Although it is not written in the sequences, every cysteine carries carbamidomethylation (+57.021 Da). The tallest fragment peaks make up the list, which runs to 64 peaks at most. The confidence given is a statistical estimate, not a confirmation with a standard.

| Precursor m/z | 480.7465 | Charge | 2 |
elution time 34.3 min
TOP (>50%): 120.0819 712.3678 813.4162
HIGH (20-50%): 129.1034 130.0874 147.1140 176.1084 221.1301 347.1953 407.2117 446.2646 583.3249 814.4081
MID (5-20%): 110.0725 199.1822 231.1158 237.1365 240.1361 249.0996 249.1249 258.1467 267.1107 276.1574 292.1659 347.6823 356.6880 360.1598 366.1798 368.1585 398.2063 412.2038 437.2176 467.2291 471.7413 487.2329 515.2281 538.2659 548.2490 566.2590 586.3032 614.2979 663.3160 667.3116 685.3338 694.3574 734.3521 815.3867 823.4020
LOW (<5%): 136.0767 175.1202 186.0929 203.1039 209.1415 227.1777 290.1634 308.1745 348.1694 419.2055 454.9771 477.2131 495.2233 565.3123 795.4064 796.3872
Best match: FTEHVAEK (prob. 0.99)
Mods: none | Molecular formula: C43H65N11O14 | Error: +7.5 ppm | Explained intensity: 80% | Neutral mass: 959.478 Da | Residues the ladder does not order: none
Ions assigned: 110.0725 (immonium H), 120.0819 (immonium F), 129.1034 (y1-H2O), 130.0874 (y1-NH3), 147.1140 (y1), 209.1415 (int(HV-CO)), 221.1301 (a2), 231.1158 (b2-H2O), 237.1365 (int(HV)), 249.0996 (int(EH-H2O)), 249.1249 (b2), 258.1467 (y2-H2O), 267.1107 (int(EH)), 276.1574 (y2), 292.1659 (y5(2+)), 308.1745 (int(HVA)), 347.1953 (y3), 347.6823 (y6-H2O(2+)), 348.1694 (int(EHV-H2O)), 356.6880 (y6(2+)), 360.1598 (b3-H2O), 366.1798 (int(EHV)), 368.1585 (int(TEH)), 398.2063 (y7-H2O(2+)), 407.2117 (y7(2+)), 437.2176 (int(EHVA)), 446.2646 (y4), 467.2291 (int(TEHV)), 471.7413 (precursor-H2O(2+)), 487.2329 (a4), 515.2281 (b4), 565.3123 (y5-H2O), 583.3249 (y5), 586.3032 (a5), 614.2979 (b5), 685.3338 (b6), 694.3574 (y6-H2O), 712.3678 (y6), 795.4064 (y7-H2O), 796.3872 (y7-NH3), 813.4162 (y7)

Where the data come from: The sample originates from Homo sapiens. Which fragmentation method? HCD.